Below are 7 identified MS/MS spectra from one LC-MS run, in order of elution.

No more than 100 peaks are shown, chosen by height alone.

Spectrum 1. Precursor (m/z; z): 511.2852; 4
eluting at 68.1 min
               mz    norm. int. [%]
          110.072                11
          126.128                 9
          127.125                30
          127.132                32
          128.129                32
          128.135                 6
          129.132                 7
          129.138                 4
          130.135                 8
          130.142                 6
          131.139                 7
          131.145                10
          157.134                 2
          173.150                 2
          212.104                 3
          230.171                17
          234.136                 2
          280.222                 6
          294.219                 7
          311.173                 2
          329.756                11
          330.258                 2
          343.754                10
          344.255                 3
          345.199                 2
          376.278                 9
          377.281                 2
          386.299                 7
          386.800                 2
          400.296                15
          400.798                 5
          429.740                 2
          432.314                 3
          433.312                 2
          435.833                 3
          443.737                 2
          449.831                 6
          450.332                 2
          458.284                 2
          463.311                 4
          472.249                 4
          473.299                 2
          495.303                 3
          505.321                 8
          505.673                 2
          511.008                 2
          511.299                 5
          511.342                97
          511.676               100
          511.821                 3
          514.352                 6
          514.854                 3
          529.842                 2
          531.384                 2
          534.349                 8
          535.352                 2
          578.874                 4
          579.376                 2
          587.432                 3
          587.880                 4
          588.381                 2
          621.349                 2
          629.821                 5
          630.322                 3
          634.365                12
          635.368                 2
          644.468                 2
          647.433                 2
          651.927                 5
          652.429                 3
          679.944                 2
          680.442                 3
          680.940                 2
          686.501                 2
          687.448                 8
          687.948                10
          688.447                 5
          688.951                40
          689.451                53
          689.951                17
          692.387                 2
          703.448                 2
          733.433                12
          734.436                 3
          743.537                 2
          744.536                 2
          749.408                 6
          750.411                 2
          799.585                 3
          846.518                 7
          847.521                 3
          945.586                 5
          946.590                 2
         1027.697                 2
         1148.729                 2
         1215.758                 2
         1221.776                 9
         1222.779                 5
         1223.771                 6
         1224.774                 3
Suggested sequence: (+229.16)-DIYAGHGVTDHLASK(+229.16) (prob. 90%)
Mass error: +5.8 ppm; Organism: Desulfitobacterium hafniense
Fragment annotation:
* 376.278 = y1
* 463.311 = y2
* 534.349 = y3
* 647.433 = y4
* 345.199 = b1
* 458.284 = b2
* 621.349 = b3
* 692.387 = b4
* 749.408 = b5
* 443.737 = b6(2+)
* 472.249 = b7(2+)
* 629.821 = b10(2+)
* 110.072 = immonium H
* 230.171 = tag ion
* 126.128 = reporter ion
* 127.125 = reporter ion
* 127.132 = reporter ion
* 128.129 = reporter ion
* 128.135 = reporter ion
* 129.132 = reporter ion
* 129.138 = reporter ion
* 130.135 = reporter ion
* 130.142 = reporter ion
* 131.139 = reporter ion
* 131.145 = reporter ion
* 377.281 = y1 iso1
* 535.352 = y3 iso1
* 630.322 = b10(2+) iso1
* 750.411 = b5 iso1
Likely interfering peptide: (+229.16)-K(+229.16)VLVEEK(+229.16)/3 at m/z 511.34, with y2 505.321, y3 634.365, b2 686.501, y4 733.433, b3 799.585, y5 846.518, y6 945.586, b5 1027.697

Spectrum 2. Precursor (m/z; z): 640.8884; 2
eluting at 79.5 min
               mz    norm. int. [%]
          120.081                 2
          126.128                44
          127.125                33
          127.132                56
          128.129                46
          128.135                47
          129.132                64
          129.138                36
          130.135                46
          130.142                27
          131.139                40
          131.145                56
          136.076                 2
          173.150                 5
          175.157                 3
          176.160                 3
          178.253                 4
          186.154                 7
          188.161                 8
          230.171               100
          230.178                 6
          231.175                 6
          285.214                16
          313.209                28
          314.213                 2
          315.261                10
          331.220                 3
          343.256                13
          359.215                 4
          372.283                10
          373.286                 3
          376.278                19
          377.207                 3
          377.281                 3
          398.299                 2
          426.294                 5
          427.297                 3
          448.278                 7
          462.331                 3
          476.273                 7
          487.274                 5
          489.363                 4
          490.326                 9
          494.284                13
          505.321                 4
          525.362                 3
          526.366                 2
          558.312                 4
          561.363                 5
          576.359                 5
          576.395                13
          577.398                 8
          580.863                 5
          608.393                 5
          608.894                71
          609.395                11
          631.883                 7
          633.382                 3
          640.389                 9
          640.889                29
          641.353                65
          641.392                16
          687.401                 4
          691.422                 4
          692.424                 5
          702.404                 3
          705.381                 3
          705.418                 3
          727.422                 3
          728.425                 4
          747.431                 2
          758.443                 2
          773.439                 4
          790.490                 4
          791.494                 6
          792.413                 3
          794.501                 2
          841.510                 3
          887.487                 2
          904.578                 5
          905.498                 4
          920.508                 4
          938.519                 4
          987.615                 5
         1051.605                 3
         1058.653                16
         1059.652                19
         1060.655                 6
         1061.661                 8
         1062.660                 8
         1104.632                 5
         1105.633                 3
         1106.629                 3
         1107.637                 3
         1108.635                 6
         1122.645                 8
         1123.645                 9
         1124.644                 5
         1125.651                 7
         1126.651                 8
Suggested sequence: (+229.16)-EQAFSLK(+229.16) (prob. 90%)
Mass error: +6.3 ppm; Organism: Desulfitobacterium hafniense
Fragment annotation:
* 376.278 = y1
* 489.363 = y2
* 576.395 = y3
* 794.501 = y5
* 359.215 = b1
* 487.274 = b2
* 558.312 = b3
* 705.381 = b4
* 792.413 = b5
* 905.498 = b6
* 887.487 = b6-H2O
* 331.220 = a1
* 631.883 = precursor-H2O(2+)
* 640.889 = precursor(2+)
* 120.081 = immonium F
* 230.171 = tag ion
* 126.128 = reporter ion
* 127.125 = reporter ion
* 127.132 = reporter ion
* 128.129 = reporter ion
* 128.135 = reporter ion
* 129.132 = reporter ion
* 129.138 = reporter ion
* 130.135 = reporter ion
* 130.142 = reporter ion
* 131.139 = reporter ion
* 131.145 = reporter ion
* 231.175 = tag ion iso1
* 377.281 = y1 iso1
* 577.398 = y3 iso1
* 641.392 = precursor(2+) iso1

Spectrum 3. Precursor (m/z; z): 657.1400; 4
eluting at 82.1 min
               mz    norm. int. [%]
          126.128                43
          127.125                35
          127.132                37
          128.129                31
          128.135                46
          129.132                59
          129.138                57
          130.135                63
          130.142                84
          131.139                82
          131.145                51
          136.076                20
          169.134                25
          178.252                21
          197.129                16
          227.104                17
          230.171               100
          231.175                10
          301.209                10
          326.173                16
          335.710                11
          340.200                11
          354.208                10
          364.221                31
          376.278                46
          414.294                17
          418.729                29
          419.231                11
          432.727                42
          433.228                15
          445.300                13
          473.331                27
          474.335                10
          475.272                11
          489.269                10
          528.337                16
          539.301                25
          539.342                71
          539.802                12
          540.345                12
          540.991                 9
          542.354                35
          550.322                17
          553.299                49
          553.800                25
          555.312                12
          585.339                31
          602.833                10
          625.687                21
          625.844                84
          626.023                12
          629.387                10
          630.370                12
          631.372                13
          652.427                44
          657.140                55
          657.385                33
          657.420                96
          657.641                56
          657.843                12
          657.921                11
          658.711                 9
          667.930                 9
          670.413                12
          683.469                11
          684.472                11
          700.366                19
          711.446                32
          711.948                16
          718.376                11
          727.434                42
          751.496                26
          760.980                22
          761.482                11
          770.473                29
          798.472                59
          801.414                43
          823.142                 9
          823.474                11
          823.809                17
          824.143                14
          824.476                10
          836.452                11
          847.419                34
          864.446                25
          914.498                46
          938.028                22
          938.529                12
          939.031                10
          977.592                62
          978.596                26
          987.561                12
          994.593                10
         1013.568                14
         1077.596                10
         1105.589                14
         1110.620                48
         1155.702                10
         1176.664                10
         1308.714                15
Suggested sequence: (+229.16)-REGYELQVSK(+229.16)PEVIYK(+229.16) (prob. 99%)
Mass error: +6.2 ppm; Organism: Desulfitobacterium hafniense
Fragment annotation:
* 376.278 = y1
* 539.342 = y2
* 652.427 = y3
* 751.496 = y4
* 977.592 = y6
* 667.930 = y7(2+)
* 711.446 = y8(2+)
* 760.980 = y9(2+)
* 864.446 = b5
* 432.727 = b5(2+)
* 489.269 = b6(2+)
* 1105.589 = b7
* 553.299 = b7(2+)
* 602.833 = b8(2+)
* 550.322 = b10(3+)
* 938.028 = b12(2+)
* 625.687 = b12(3+)
* 987.561 = b13(2+)
* 555.312 = b3-NH3
* 718.376 = b4-NH3
* 847.419 = b5-NH3
* 836.452 = a5
* 1077.596 = a7
* 657.140 = precursor(4+)
* 326.173 = internal-PEV
* 542.354 = internal-SK(+229.16)P
* 136.076 = immonium Y
* 230.171 = tag ion
* 126.128 = reporter ion
* 127.125 = reporter ion
* 127.132 = reporter ion
* 128.129 = reporter ion
* 128.135 = reporter ion
* 129.132 = reporter ion
* 129.138 = reporter ion
* 130.135 = reporter ion
* 130.142 = reporter ion
* 131.139 = reporter ion
* 131.145 = reporter ion
* 231.175 = tag ion iso1
* 433.228 = b5(2+) iso1
* 540.345 = y2 iso1
* 553.800 = b7(2+) iso1
* 626.023 = b12(3+) iso1
* 657.385 = precursor(4+) iso1
* 657.641 = precursor(4+) iso2
* 711.948 = y8(2+) iso1
* 761.482 = y9(2+) iso1
* 938.529 = b12(2+) iso1
* 939.031 = b12(2+) iso2
* 978.596 = y6 iso1

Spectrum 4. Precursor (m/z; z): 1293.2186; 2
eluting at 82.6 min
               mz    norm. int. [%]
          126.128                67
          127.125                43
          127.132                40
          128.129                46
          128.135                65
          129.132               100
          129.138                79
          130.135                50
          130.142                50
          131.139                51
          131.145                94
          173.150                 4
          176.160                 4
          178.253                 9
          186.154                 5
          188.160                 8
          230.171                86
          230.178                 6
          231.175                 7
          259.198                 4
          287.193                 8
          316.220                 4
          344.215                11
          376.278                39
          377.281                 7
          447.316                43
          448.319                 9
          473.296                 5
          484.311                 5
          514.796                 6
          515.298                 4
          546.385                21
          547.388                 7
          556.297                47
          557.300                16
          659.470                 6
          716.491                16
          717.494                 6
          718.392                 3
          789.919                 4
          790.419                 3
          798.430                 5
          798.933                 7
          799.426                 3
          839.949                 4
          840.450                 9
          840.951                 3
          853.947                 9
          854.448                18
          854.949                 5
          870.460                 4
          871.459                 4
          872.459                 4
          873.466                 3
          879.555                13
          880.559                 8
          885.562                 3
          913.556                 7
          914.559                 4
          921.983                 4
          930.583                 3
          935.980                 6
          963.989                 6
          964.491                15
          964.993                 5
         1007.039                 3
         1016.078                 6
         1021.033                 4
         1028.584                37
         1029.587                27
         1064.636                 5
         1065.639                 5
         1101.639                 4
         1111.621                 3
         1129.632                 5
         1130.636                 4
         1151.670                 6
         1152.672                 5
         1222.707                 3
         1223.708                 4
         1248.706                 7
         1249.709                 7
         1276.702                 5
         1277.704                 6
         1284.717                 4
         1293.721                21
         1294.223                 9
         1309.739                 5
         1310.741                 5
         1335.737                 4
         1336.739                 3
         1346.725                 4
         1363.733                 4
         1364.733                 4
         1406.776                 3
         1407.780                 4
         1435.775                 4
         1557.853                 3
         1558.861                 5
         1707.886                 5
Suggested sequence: (+229.16)-GGPDK(+229.16)DTFSASGQYGLVAK(+229.16) (prob. 99%)
Mass error: +4.7 ppm; Organism: Desulfitobacterium hafniense
Fragment annotation:
* 376.278 = y1
* 447.316 = y2
* 546.385 = y3
* 659.470 = y4
* 716.491 = y5
* 879.555 = y6
* 1064.636 = y8
* 1151.670 = y9
* 1222.707 = y10
* 1309.739 = y11
* 1557.853 = y13
* 287.193 = b1
* 344.215 = b2
* 556.297 = b4
* 913.556 = b5
* 1028.584 = b6
* 1129.632 = b7
* 1276.702 = b8
* 1363.733 = b9
* 789.919 = b12(2+)
* 853.947 = b13(2+)
* 963.989 = b15(2+)
* 1111.621 = b7-H2O
* 259.198 = a1
* 316.220 = a2
* 885.562 = a5
* 1101.639 = a7
* 1248.706 = a8
* 1335.737 = a9
* 1284.717 = precursor-NH3(2+)
* 473.296 = internal-DK(+229.16)
* 230.171 = tag ion
* 126.128 = reporter ion
* 127.125 = reporter ion
* 127.132 = reporter ion
* 128.129 = reporter ion
* 128.135 = reporter ion
* 129.132 = reporter ion
* 129.138 = reporter ion
* 130.135 = reporter ion
* 130.142 = reporter ion
* 131.139 = reporter ion
* 131.145 = reporter ion
* 231.175 = tag ion iso1
* 377.281 = y1 iso1
* 448.319 = y2 iso1
* 547.388 = y3 iso1
* 557.300 = b4 iso1
* 717.494 = y5 iso1
* 790.419 = b12(2+) iso1
* 880.559 = y6 iso1
* 914.559 = b5 iso1
* 1029.587 = b6 iso1
* 1065.639 = y8 iso1
* 1130.636 = b7 iso1
* 1152.672 = y9 iso1
* 1223.708 = y10 iso1
* 1249.709 = a8 iso1
* 1277.704 = b8 iso1
* 1310.741 = y11 iso1
* 1336.739 = a9 iso1
* 1364.733 = b9 iso1
* 1558.861 = y13 iso1

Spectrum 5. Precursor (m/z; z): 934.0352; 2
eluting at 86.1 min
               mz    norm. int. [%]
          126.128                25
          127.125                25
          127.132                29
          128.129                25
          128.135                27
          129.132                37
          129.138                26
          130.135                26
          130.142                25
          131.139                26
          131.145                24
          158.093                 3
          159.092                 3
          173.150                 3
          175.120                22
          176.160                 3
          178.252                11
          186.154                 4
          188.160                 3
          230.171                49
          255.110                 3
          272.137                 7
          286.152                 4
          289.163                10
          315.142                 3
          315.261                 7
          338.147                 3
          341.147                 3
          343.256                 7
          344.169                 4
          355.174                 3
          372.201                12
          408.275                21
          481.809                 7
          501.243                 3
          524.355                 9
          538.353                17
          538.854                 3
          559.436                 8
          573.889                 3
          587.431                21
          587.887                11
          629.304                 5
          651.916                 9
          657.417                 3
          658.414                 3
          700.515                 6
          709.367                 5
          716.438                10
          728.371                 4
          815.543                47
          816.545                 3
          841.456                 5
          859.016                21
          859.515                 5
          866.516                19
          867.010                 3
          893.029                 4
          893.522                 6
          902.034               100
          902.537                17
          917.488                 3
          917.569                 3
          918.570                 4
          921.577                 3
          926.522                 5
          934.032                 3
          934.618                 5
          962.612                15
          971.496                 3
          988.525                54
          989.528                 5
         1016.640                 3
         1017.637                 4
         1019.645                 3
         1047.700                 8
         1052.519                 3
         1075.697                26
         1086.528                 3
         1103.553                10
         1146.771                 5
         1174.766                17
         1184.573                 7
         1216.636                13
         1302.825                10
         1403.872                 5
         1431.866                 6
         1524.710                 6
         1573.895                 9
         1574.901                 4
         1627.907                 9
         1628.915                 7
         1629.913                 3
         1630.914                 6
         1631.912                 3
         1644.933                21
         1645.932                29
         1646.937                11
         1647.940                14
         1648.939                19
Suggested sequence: (+229.16)-K(+229.16)LDFLVQEM(+15.99)NR (prob. 99%)
Mass error: +6.4 ppm; Organism: Desulfitobacterium hafniense
Fragment annotation:
* 175.120 = y1
* 289.163 = y2
* 1052.519 = y8
* 587.431 = b1
* 700.515 = b2
* 815.543 = b3
* 962.612 = b4
* 1075.697 = b5
* 538.353 = b5(2+)
* 1174.766 = b6
* 587.887 = b6(2+)
* 1302.825 = b7
* 651.916 = b7(2+)
* 1431.866 = b8
* 716.438 = b8(2+)
* 158.093 = y1-NH3
* 272.137 = y2-NH3
* 372.201 = y3-CH4SO
* 501.243 = y4-CH4SO
* 629.304 = y5-CH4SO
* 338.147 = y5-H2O(2+)
* 728.371 = y6-CH4SO
* 841.456 = y7-CH4SO
* 988.525 = y8-CH4SO
* 1103.553 = y9-CH4SO
* 1216.636 = y10-CH4SO
* 559.436 = a1
* 934.618 = a4
* 1047.700 = a5
* 1146.771 = a6
* 1403.872 = a8
* 902.034 = precursor-CH4SO(2+)
* 934.032 = precursor(2+)
* 230.171 = tag ion
* 126.128 = reporter ion
* 127.125 = reporter ion
* 127.132 = reporter ion
* 128.129 = reporter ion
* 128.135 = reporter ion
* 129.132 = reporter ion
* 129.138 = reporter ion
* 130.135 = reporter ion
* 130.142 = reporter ion
* 131.139 = reporter ion
* 131.145 = reporter ion
* 538.854 = b5(2+) iso1
* 816.545 = b3 iso1
* 902.537 = precursor-CH4SO(2+) iso1
* 989.528 = y8-CH4SO iso1

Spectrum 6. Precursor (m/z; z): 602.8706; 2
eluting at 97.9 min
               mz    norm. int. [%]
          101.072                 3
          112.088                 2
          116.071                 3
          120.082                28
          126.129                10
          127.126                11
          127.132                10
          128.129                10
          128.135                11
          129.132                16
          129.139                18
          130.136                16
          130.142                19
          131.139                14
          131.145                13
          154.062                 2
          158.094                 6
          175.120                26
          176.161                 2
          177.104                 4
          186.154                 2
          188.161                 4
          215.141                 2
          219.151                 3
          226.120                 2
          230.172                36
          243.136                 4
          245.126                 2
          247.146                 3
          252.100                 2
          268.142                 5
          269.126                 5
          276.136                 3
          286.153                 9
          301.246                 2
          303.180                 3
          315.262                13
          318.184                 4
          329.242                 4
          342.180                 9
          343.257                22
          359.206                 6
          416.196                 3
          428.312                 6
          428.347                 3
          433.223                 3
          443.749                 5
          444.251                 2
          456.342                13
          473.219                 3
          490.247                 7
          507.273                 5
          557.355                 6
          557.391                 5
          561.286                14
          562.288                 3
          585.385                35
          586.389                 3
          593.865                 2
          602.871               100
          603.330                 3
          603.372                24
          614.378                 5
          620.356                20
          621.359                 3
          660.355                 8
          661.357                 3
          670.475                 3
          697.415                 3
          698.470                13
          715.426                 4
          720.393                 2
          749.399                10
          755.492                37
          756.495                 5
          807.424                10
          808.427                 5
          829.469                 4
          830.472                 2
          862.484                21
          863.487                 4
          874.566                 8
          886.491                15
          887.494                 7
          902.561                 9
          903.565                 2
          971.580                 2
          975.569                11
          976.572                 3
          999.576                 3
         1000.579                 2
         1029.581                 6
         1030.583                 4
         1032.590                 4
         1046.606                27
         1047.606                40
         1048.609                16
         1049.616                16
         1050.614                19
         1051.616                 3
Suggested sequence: (+229.16)-LIELGFQR (prob. 99%)
Mass error: +7.3 ppm; Organism: Desulfitobacterium hafniense
Fragment annotation:
* 175.120 = y1
* 303.180 = y2
* 507.273 = y4
* 620.356 = y5
* 749.399 = y6
* 862.484 = y7
* 343.257 = b1
* 456.342 = b2
* 585.385 = b3
* 698.470 = b4
* 755.492 = b5
* 902.561 = b6
* 158.094 = y1-NH3
* 286.153 = y2-NH3
* 433.223 = y3-NH3
* 490.247 = y4-NH3
* 315.262 = a1
* 428.347 = a2
* 557.391 = a3
* 670.475 = a4
* 874.566 = a6
* 593.865 = precursor-H2O(2+)
* 602.871 = precursor(2+)
* 215.141 = internal-IE-CO
* 243.136 = internal-IE
* 276.136 = internal-FQ
* 318.184 = internal-LGF
* 101.072 = immonium Q
* 112.088 = immonium R-NH3
* 120.082 = immonium F
* 230.172 = tag ion
* 126.129 = reporter ion
* 127.126 = reporter ion
* 127.132 = reporter ion
* 128.129 = reporter ion
* 128.135 = reporter ion
* 129.132 = reporter ion
* 129.139 = reporter ion
* 130.136 = reporter ion
* 130.142 = reporter ion
* 131.139 = reporter ion
* 131.145 = reporter ion
* 586.389 = b3 iso1
* 603.372 = precursor(2+) iso1
* 621.359 = y5 iso1
* 756.495 = b5 iso1
* 863.487 = y7 iso1
* 903.565 = b6 iso1

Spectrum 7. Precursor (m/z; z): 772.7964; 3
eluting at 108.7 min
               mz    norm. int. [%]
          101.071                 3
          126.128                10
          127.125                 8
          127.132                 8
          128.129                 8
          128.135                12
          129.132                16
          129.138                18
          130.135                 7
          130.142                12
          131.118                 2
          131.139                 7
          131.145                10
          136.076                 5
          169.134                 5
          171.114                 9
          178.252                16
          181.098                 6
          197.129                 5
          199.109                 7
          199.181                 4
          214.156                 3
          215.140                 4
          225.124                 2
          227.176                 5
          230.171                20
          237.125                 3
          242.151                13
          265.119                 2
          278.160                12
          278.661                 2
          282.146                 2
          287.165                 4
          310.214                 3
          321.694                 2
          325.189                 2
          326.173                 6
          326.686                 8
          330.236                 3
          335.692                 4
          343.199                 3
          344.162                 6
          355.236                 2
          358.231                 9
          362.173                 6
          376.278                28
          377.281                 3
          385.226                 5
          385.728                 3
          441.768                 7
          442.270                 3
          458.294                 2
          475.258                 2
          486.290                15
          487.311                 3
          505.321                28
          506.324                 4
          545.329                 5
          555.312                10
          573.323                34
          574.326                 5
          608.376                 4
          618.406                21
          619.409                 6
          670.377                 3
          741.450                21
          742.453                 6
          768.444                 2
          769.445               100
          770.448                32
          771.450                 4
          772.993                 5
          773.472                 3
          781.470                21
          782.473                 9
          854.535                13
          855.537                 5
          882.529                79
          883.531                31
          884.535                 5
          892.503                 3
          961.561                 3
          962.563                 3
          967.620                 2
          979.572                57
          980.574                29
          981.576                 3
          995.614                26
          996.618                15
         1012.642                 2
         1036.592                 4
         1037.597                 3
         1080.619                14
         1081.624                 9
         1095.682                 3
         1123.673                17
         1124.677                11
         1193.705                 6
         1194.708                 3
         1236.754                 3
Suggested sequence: (+229.16)-QQSPVILQITPTYLEK(+229.16) (prob. 99%)
Mass error: +7.2 ppm; Organism: Desulfitobacterium hafniense
Fragment annotation:
* 376.278 = y1
* 505.321 = y2
* 618.406 = y3
* 781.470 = y4
* 979.572 = y6
* 1080.619 = y7
* 1193.705 = y8
* 358.231 = b1
* 486.290 = b2
* 573.323 = b3
* 670.377 = b4
* 769.445 = b5
* 882.529 = b6
* 995.614 = b7
* 1123.673 = b8
* 1236.754 = b9
* 487.311 = y2-H2O
* 961.561 = y6-H2O
* 555.312 = b3-H2O
* 330.236 = a1
* 458.294 = a2
* 545.329 = a3
* 741.450 = a5
* 854.535 = a6
* 967.620 = a7
* 1095.682 = a8
* 169.134 = internal-PV-CO
* 171.114 = internal-TP-CO
* 181.098 = internal-TP-H2O
* 197.129 = internal-PV
* 199.109 = internal-TP
* 199.181 = internal-IL-CO
* 214.156 = internal-LQ-CO
* 215.140 = internal-IT
* 227.176 = internal-IL
* 237.125 = internal-TY-CO
* 242.151 = internal-LQ
* 265.119 = internal-TY
* 310.214 = internal-PVI
* 325.189 = internal-QIT-H2O
* 343.199 = internal-QIT
* 344.162 = internal-PTY-H2O
* 355.236 = internal-ILQ
* 362.173 = internal-PTY
* 475.258 = internal-PTYL
* 101.071 = immonium Q
* 136.076 = immonium Y
* 230.171 = tag ion
* 126.128 = reporter ion
* 127.125 = reporter ion
* 127.132 = reporter ion
* 128.129 = reporter ion
* 128.135 = reporter ion
* 129.132 = reporter ion
* 129.138 = reporter ion
* 130.135 = reporter ion
* 130.142 = reporter ion
* 131.139 = reporter ion
* 131.145 = reporter ion
* 377.281 = y1 iso1
* 506.324 = y2 iso1
* 574.326 = b3 iso1
* 619.409 = y3 iso1
* 742.453 = a5 iso1
* 770.448 = b5 iso1
* 771.450 = b5 iso2
* 782.473 = y4 iso1
* 855.537 = a6 iso1
* 883.531 = b6 iso1
* 884.535 = b6 iso2
* 962.563 = y6-H2O iso1
* 980.574 = y6 iso1
* 981.576 = y6 iso2
* 996.618 = b7 iso1
* 1081.624 = y7 iso1
* 1124.677 = b8 iso1
* 1194.708 = y8 iso1

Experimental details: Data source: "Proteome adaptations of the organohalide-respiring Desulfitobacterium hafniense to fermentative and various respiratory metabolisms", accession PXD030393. Sample source (organism): Desulfitobacterium hafniense DCB-2. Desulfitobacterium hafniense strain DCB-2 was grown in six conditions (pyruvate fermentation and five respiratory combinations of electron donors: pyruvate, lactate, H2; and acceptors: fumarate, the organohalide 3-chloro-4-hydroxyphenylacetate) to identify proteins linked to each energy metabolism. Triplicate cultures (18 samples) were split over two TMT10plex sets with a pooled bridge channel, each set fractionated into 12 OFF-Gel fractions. Sample conditions: strain: DCB-2; material: cells; extract: OFF-Gel peptide fraction; fraction: 07. Protein cleavage by trypsin. Mass spectrometer: Orbitrap Fusion Lumos. Fragmentation method: HCD.